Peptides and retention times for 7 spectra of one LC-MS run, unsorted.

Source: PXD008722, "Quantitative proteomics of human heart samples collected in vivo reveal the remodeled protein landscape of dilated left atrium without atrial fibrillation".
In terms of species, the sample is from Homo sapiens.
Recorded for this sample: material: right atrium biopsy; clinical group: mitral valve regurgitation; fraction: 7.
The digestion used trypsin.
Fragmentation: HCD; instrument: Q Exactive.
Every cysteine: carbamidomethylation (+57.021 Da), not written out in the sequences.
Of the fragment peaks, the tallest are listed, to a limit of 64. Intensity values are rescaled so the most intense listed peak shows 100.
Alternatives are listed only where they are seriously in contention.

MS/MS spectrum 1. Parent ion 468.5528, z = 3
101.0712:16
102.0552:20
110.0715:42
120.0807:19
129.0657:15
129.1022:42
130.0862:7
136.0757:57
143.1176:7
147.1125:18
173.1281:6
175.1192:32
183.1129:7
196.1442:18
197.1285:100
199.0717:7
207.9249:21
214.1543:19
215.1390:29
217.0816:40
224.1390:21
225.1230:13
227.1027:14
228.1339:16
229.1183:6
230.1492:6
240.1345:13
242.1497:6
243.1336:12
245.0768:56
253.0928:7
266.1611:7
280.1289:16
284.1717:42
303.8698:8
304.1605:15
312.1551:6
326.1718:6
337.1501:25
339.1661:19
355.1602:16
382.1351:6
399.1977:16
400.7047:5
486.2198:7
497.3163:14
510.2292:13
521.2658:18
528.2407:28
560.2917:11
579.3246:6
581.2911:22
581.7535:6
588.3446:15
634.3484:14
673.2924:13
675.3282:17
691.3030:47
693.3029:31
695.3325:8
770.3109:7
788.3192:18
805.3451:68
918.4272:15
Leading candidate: QLN(deam)EINYEDHK
Confidence: 0.95
Assigned peaks:
* 101.07 = a1
* 102.06 = immonium E
* 110.07 = immonium H
* 129.10 = y1-H2O
* 130.09 = y1-NH3
* 136.08 = immonium Y
* 147.11 = y1
* 214.15 = a2
* 215.14 = internal EI-CO
* 217.08 = internal N(deam)E-CO
* 224.14 = b2-H2O
* 225.12 = b2-NH3
* 228.13 = internal IN
* 229.12 = internal LN(deam)
* 242.15 = b2
* 243.13 = internal EI
* 245.08 = internal N(deam)E
* 253.09 = internal DH
* 266.16 = y2-H2O
* 284.17 = y2
* 337.15 = y5-H2O++
* 339.17 = b3-H2O
* 382.14 = internal EDH
* 399.20 = y3
* 486.22 = b4
* 510.23 = y4-H2O
* 528.24 = y4
* 581.29 = b5-H2O
* 581.75 = y9++
* 673.29 = y5-H2O
* 691.30 = y5
* 695.33 = b6-H2O
* 788.32 = y6-NH3
* 805.35 = y6
* 918.43 = y7
Elution time: 20.7 minutes

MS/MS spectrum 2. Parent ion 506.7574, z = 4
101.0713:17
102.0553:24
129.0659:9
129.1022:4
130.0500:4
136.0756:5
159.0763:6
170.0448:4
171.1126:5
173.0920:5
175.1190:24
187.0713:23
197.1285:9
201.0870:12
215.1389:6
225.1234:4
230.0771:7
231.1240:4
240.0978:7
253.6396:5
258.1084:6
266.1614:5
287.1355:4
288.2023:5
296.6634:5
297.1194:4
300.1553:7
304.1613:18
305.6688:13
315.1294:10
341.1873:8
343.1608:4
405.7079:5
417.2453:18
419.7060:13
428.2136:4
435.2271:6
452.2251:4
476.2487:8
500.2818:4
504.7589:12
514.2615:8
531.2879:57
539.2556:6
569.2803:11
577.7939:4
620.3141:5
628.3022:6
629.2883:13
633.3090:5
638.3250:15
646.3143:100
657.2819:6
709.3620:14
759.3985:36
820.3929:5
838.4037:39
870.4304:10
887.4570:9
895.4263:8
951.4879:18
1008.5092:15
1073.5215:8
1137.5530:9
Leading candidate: KHADSVAELGEQIDNLQ(deam)R
Confidence: 0.99
Assigned peaks:
* 101.07 = immonium Q
* 102.06 = immonium E
* 159.08 = internal AD-CO
* 171.11 = internal VA
* 173.09 = internal AE-CO
* 175.12 = y1
* 187.07 = internal AD
* 201.09 = internal AE
* 230.08 = internal DN
* 240.10 = internal EQ-H2O
* 258.11 = internal EQ
* 266.16 = b2
* 287.14 = y2-NH3
* 297.12 = internal GEQ-H2O
* 300.16 = internal VAE
* 304.16 = y2
* 315.13 = internal GEQ
* 343.16 = internal IDN
* 417.25 = y3
* 419.71 = b8++
* 428.21 = internal LGEQ
* 435.23 = y7-H2O++
* 452.23 = b4
* 476.25 = b9++
* 504.76 = b10++
* 514.26 = y4-NH3
* 531.29 = y4
* 539.26 = b5
* 569.28 = b11++
* 620.31 = b6-H2O
* 628.30 = y5-H2O
* 629.29 = y5-NH3
* 633.31 = b12++
* 638.33 = b6
* 646.31 = y5
* 709.36 = b7
* 759.40 = y6
* 820.39 = b8-H2O
* 838.40 = b8
* 870.43 = y7-NH3
* 887.46 = y7
* 951.49 = b9
* 1008.51 = b10
* 1073.52 = y9
* 1137.55 = b11
Elution time: 39.5 minutes

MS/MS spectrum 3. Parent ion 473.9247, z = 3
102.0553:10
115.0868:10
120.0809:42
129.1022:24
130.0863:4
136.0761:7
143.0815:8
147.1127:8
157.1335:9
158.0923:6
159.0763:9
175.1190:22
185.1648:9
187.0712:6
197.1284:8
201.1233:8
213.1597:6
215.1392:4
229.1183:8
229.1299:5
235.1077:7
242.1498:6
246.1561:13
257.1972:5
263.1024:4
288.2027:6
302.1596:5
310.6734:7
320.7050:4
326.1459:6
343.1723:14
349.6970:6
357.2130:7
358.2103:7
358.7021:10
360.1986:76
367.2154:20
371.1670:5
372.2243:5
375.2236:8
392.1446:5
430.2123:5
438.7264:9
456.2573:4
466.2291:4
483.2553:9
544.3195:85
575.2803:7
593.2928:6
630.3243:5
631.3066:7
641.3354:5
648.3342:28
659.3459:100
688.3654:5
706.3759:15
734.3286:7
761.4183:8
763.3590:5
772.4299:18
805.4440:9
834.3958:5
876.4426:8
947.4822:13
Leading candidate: KKDFELN(deam)ALNAR
Confidence: 0.99
Assigned peaks:
* 102.06 = immonium E
* 120.08 = immonium F
* 129.10 = b2++
* 158.09 = y1-NH3
* 159.08 = internal N(deam)A-CO
* 175.12 = y1
* 187.07 = internal N(deam)A
* 201.12 = internal LN(deam)-CO
* 229.12 = internal LN(deam)
* 229.13 = y2-NH3
* 235.11 = internal DF-CO
* 246.16 = y2
* 257.20 = b2
* 263.10 = internal DF
* 343.17 = y3-NH3
* 360.20 = y3
* 372.22 = b3
* 392.14 = internal DFE
* 430.21 = b7-NH3++
* 438.73 = b7++
* 456.26 = y4-NH3
* 544.32 = y5
* 630.32 = b5-H2O
* 631.31 = b5-NH3
* 648.33 = b5
* 659.35 = y6
* 761.42 = b6
* 772.43 = y7
* 876.44 = b7
* 947.48 = b8
Elution time: 27.6 minutes

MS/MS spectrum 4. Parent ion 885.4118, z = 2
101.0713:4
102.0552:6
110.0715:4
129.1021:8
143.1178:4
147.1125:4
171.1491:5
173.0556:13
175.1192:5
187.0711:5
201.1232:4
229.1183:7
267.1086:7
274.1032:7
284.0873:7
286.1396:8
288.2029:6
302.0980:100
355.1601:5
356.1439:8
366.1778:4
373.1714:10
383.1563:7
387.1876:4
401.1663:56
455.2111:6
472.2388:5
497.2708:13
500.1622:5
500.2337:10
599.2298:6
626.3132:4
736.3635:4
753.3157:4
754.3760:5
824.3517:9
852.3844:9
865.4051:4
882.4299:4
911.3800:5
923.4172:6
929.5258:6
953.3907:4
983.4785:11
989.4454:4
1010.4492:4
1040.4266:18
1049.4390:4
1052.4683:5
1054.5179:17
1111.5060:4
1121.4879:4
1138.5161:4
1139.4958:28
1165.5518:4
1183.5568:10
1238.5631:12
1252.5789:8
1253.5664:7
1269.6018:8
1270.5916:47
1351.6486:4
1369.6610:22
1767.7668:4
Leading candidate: DGEVVSEATQQQ(deam)HEVL
Confidence: 0.95
Alternative assignments: DGEVVSEATQQ(deam)QHEVL (prob. 0.05)
The doubt is over which residue is modified.
Assigned peaks (first sequence):
* 101.07 = immonium Q
* 102.06 = immonium E
* 110.07 = immonium H
* 173.06 = b2
* 187.07 = internal GE
* 201.12 = internal EV-CO
* 229.12 = internal EV
* 267.11 = internal Q(deam)H
* 274.10 = a3
* 284.09 = b3-H2O
* 286.14 = internal GEV
* 302.10 = b3
* 366.18 = internal HEV
* 373.17 = a4
* 383.16 = b4-H2O
* 387.19 = internal VSEA
* 401.17 = b4
* 472.24 = a5
* 497.27 = y4
* 500.23 = b5
* 626.31 = y5
* 736.36 = y6-H2O
* 754.38 = y6
* 865.41 = y7-NH3
* 882.43 = y7
* 983.48 = y8
* 1054.52 = y9
* 1165.55 = y10-H2O
* 1183.56 = y10
* 1252.58 = y11-H2O
* 1253.57 = y11-NH3
* 1270.59 = y11
* 1351.65 = y12-H2O
* 1369.66 = y12
Elution time: 38.7 minutes

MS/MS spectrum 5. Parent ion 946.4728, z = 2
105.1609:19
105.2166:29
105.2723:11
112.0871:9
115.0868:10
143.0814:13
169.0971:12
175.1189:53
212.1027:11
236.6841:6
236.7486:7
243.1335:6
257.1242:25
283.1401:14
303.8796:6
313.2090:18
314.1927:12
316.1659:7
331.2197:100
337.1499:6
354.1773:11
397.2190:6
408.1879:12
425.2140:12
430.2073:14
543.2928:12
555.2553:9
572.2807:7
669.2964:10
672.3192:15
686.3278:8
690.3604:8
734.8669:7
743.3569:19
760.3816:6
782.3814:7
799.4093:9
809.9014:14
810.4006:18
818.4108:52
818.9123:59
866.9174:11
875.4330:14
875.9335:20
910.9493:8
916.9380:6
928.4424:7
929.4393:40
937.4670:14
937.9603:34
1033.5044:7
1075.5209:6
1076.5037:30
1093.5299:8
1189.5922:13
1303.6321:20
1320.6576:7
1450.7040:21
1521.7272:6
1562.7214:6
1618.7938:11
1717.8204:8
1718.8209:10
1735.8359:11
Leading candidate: AANPAFNLFWAGWDRR
Confidence: 0.99
Assigned peaks:
* 112.09 = immonium R-NH3
* 115.09 = a2
* 143.08 = b2
* 169.10 = internal PA
* 175.12 = y1
* 212.10 = internal NP
* 257.12 = b3
* 283.14 = internal ANP
* 313.21 = y2-H2O
* 314.19 = y2-NH3
* 316.17 = internal PAF
* 331.22 = y2
* 337.15 = b4-NH3
* 354.18 = b4
* 397.22 = a5
* 408.19 = b5-NH3
* 425.21 = b5
* 430.21 = internal NPAF
* 543.29 = internal PAFNL
* 555.26 = b6-NH3
* 572.28 = b6
* 669.30 = b7-NH3
* 672.32 = y5-NH3
* 686.33 = b7
* 690.36 = internal PAFNLF
* 743.36 = y6-NH3
* 760.38 = y6
* 782.38 = b8-NH3
* 799.41 = b8
* 809.90 = y13-NH3++
* 810.40 = y13-NH3++ iso1
* 818.41 = y13++
* 818.91 = y13++ iso1
* 866.92 = y14-NH3++
* 875.43 = y14++
* 875.93 = y14++ iso1
* 910.95 = y15++
* 937.47 = precursor-H2O++
* 937.96 = precursor-NH3++
* 1075.52 = y8-H2O
* 1076.50 = y8-NH3
* 1093.53 = y8
* 1189.59 = y9-NH3
* 1303.63 = y10-NH3
* 1320.66 = y10
* 1450.70 = y11-NH3
* 1521.73 = y12-NH3
* 1618.79 = y13-NH3
* 1717.82 = b15
* 1718.82 = b15 iso1
Elution time: 54.6 minutes

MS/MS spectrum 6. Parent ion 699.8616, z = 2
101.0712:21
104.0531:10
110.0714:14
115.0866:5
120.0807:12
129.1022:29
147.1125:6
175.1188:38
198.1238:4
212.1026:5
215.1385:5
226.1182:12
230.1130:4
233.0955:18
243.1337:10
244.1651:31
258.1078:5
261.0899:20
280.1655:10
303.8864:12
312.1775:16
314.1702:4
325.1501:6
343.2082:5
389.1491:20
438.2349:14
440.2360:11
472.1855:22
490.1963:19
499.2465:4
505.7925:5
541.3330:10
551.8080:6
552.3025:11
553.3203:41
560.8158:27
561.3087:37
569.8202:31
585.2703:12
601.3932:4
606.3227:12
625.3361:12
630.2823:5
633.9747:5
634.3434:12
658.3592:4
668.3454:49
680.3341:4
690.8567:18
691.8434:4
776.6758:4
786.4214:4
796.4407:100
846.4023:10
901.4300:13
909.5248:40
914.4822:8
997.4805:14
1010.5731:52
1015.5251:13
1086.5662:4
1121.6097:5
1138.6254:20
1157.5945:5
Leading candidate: MEQTIKDLQHR
Confidence: 0.99
Assigned peaks:
* 101.07 = immonium Q
* 104.05 = immonium M
* 110.07 = immonium H
* 175.12 = y1
* 212.10 = internal QT-H2O
* 215.14 = internal TI
* 230.11 = internal QT
* 233.10 = a2
* 258.11 = internal EQ
* 261.09 = b2
* 312.18 = y2
* 389.15 = b3
* 440.24 = y3
* 472.19 = b4-H2O
* 490.20 = b4
* 505.79 = y8++
* 553.32 = y4
* 560.82 = y9-H2O++
* 561.31 = y9-NH3++
* 569.82 = y9++
* 585.27 = b5-H2O
* 625.34 = y10-H2O++
* 634.34 = y10++
* 668.35 = y5
* 690.86 = precursor-H2O++
* 796.44 = y6
* 846.40 = b7
* 909.52 = y7
* 1010.57 = y8
* 1121.61 = y9-NH3
* 1138.63 = y9
Elution time: 16.3 minutes

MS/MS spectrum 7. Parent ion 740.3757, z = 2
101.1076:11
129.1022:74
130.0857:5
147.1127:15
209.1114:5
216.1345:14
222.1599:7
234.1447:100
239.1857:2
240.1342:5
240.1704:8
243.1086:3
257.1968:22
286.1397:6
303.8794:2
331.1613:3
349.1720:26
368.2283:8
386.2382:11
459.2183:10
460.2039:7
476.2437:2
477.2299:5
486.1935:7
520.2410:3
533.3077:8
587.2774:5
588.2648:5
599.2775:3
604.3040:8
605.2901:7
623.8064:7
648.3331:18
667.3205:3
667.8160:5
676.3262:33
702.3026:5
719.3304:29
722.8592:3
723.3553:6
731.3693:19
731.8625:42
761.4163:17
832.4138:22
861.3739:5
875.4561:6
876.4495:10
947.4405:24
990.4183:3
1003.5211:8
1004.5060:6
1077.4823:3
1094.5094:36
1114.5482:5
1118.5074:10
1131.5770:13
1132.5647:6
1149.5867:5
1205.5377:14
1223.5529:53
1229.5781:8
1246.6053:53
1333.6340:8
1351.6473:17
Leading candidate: KKEFDINQQN(deam)SK
Confidence: 0.99
Assigned peaks:
* 101.11 = a1
* 129.10 = y1-H2O
* 130.09 = y1-NH3
* 147.11 = y1
* 216.13 = y2-H2O
* 234.14 = y2
* 239.19 = b2-H2O
* 240.17 = b2-NH3
* 243.11 = internal NQ
* 257.20 = b2
* 331.16 = y3-H2O
* 349.17 = y3
* 368.23 = b3-H2O
* 386.24 = b3
* 459.22 = y4-H2O
* 460.20 = y4-NH3
* 477.23 = y4
* 486.19 = internal NQQN(deam)
* 520.24 = internal KEFD
* 533.31 = b4
* 587.28 = y5-H2O
* 588.26 = y5-NH3
* 605.29 = y5
* 623.81 = b10++
* 648.33 = b5
* 667.32 = b11++
* 667.82 = y11-NH3++
* 676.33 = y11++
* 702.30 = y6-NH3
* 719.33 = y6
* 731.37 = precursor-H2O++
* 731.86 = precursor-NH3++
* 761.42 = b6
* 832.41 = y7
* 875.46 = b7
* 947.44 = y8
* 1003.52 = b8
* 1077.48 = y9-NH3
* 1094.51 = y9
* 1114.55 = b9-NH3
* 1131.58 = b9
* 1205.54 = y10-H2O
* 1223.55 = y10
* 1229.58 = b10-NH3
* 1246.61 = b10
* 1333.63 = b11
* 1351.65 = y11
Elution time: 11.3 minutes